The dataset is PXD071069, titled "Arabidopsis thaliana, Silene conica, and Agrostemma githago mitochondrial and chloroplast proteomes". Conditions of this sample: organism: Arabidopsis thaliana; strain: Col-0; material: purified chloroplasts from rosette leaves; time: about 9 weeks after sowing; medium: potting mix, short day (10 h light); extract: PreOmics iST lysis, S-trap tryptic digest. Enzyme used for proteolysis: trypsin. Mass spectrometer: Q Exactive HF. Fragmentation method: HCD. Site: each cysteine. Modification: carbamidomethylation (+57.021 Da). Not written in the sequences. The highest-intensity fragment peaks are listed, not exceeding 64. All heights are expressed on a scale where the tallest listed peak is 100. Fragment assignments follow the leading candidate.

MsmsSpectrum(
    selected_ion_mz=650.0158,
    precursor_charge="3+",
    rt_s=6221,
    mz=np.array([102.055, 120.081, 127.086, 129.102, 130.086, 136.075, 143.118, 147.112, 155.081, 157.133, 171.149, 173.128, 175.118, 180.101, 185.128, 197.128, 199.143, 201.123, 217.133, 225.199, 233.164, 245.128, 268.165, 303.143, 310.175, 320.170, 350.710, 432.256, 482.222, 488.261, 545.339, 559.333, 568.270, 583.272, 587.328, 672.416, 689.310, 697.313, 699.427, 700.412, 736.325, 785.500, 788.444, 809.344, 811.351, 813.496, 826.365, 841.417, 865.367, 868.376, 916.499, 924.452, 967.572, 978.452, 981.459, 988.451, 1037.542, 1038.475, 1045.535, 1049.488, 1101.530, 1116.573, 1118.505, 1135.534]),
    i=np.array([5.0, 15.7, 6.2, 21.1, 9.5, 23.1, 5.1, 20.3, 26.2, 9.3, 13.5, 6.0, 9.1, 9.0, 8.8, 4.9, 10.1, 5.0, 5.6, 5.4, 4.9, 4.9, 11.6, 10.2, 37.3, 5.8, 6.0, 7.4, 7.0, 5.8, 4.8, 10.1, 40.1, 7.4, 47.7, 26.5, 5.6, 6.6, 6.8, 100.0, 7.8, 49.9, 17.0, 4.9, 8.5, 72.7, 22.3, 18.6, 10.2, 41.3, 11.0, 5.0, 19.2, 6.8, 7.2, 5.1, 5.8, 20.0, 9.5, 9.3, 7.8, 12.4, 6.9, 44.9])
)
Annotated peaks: 147.112: y1+; 310.175: y2+; 482.222: y4+; 583.272: y5+; 697.313: y6+; 811.351: y7+; 868.376: y8+; 981.459: y9+; 1038.475: y10+; 1135.534: y11+; 568.270: y11++; 320.170: b2+; 488.261: b4+; 587.328: b5+; 700.412: b6+; 350.710: b6++; 813.496: b7+; 967.572: b9+; 129.102: y1-H2O+; 130.086: y1-NH3+; 1118.505: y11-NH3+; 303.143: b2-NH3+; 559.333: a5+; 672.416: a6+; 785.500: a7+; 127.086: int PG-CO; 155.081: int PG; 268.165: int PAV; 136.075: imm(Y)
Plausible peptides:
1) YRPAVILPGLGNNTGDYK: secure
Elemental formula: C88H138N24O26; Theoretical neutral mass: 1947.0214 Da; Error: +2.1 ppm; Precursor neutral mass: 1947.026 Da
Probable co-eluting peptide: VPFISEDIALECEGKDK (3+), giving 197.128: b2+; 736.325: y6+; 865.367: y7+; 978.452: y8+; 1049.488: y9+